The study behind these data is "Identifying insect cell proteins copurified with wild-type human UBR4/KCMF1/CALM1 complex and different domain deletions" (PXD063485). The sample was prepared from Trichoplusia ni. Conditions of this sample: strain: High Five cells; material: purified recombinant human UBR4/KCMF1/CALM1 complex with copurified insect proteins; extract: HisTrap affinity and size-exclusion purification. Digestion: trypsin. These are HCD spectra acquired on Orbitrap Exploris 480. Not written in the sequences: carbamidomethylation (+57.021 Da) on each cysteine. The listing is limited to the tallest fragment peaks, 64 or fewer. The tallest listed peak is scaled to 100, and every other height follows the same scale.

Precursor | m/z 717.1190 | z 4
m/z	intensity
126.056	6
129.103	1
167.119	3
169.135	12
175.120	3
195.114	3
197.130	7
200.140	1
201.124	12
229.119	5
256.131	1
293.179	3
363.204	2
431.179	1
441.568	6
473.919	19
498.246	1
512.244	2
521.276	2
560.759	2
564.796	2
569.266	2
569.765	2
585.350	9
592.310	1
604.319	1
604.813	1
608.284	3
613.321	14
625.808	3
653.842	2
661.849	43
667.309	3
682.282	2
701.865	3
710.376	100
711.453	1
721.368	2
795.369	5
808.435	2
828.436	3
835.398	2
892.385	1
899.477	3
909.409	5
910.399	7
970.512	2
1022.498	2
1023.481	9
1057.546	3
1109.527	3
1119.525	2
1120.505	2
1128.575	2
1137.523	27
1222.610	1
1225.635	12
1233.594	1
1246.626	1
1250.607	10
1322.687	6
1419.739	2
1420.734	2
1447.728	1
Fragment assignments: y1 175.120; y5 585.350; y5(2+) 293.179; y7 828.436; y8 899.477; y9 970.512; y10 1057.546; y11 1128.575; y11(2+) 564.796; y12 1225.635; y12(2+) 613.321; y13 1322.687; y13(2+) 661.849; y13(3+) 441.568; y14 1419.739; y14(2+) 710.376; y14(3+) 473.919; y16(2+) 808.435; b2 229.119; b4 431.179; b6 667.309; b7 795.369; b8 910.399; b9 1023.481; b9(2+) 512.244; b10 1137.523; b10(2+) 569.266; b11 1250.607; b11(2+) 625.808; y12-H2O(2+) 604.319; y12-NH3(2+) 604.813; y14-NH3(2+) 701.865; b8-H2O 892.385; b10-NH3 1120.505; a2 201.124; a10 1109.527; a11 1222.610; internal-PP-CO 167.119; internal-PV-CO 169.135; internal-PP 195.114; internal-PV 197.130; internal-AK 200.140; internal-PAS 256.131; internal-PPPA 363.204; internal-PPPASA 521.276; b10(2+) 13C 569.765; y14 13C 1420.734
Best match: DLSDVHQDLNIPVPPPASAANEPNAKR
Confidence: 99%
Mods: none; Calculated monoisotopic mass: 2864.4417 Da; Precursor error: +1.8 ppm; Intensity explained: 91%; Cleavages seen: 18 of 26; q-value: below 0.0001; From protein: Proteasome activator complex subunit 3 isoform X1 (LOC113498463, A0A7E5W0X8); Protein positions: 53-79; Neutral mass: 2864.447 Da